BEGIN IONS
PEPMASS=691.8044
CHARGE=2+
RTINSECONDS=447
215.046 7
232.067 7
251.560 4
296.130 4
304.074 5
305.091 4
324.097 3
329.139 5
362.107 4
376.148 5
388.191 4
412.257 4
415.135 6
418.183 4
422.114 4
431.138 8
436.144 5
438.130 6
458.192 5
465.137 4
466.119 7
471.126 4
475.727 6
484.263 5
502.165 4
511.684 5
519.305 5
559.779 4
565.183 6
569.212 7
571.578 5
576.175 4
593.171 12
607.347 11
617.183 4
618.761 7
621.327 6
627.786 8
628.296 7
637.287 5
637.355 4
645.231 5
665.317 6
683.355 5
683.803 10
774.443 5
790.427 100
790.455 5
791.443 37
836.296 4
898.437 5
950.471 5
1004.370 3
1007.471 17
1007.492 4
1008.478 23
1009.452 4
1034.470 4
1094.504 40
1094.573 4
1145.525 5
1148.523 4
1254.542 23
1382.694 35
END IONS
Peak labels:
519.305,y5
790.427,y8 +PSS
950.471,y9 +C(+57.02)
475.727,y9²⁺
1007.492,y10 +G
1094.504,y11 +S
1254.542,y12 +C(+57.02)
627.786,y12²⁺
593.171,b6
618.761,y12-H2O²⁺
415.135,b5-H2O
1004.370,b11-H2O
565.183,a6
305.091,int. C(+57.02)SG
Potential peptides:
1. GAC(+57.02)SGC(+57.02)PSSSATLK - highly likely
PTMs: carbamidomethylation on C3 and carbamidomethylation on C6
Chemical formula: C53H91N17O22S2
Monoisotopic mass: 1381.5966 Da
Precursor mass error: -1.7 ppm
Share of listed intensity explained: 40%
Backbone bonds with an ion: 6 of 13
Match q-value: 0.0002
Order taken from the database: G1-A2, P7-S9, S10-K14

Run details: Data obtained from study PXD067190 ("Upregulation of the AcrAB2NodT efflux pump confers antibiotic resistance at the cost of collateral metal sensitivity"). organism=Caulobacter vibrioides. Proteins were subjected to digestion with trypsin. The experiment used timsTOF Pro as its mass spectrometer.